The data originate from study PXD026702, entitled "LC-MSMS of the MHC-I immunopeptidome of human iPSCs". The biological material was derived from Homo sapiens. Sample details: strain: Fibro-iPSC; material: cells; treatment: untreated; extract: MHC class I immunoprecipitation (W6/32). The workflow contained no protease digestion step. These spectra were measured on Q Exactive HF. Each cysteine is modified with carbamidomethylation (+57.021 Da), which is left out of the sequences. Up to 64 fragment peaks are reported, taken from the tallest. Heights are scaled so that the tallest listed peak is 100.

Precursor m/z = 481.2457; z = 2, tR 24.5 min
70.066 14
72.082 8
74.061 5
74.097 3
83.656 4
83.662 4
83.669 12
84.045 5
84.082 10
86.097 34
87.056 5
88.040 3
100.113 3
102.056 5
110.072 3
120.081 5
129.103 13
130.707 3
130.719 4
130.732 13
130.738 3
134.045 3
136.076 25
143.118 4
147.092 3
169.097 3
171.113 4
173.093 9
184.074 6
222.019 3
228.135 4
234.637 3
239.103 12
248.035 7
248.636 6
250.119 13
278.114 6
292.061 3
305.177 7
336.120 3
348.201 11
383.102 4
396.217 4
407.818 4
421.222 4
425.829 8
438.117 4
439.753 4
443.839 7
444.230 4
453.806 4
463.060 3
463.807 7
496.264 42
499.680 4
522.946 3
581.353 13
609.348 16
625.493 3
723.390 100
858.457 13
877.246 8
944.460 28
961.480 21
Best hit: TRTHINYG (confidence 90%)
Chemical formula: C41H64N14O13
Monoisotopic mass: 960.4777 Da
Precursor mass error: -0.9 ppm
Matched intensity: 49%
Bond coverage: 3 of 7
From protein: Trifunctional enzyme subunit alpha, mitochondrial (HADHA, P40939)
Measured neutral mass: 960.477 Da
Peak identities:
74.06 a_1
86.10 imm. L/I
87.06 imm. N
110.07 imm. H
136.08 imm. Y
228.14 int IN
239.10 y_2
248.64 b_4++
250.12 int NY-CO
278.11 int NY
305.18 b_5++
336.12 y_3-NH3
496.26 b_4
581.35 a_5
609.35 b_5
723.39 b_6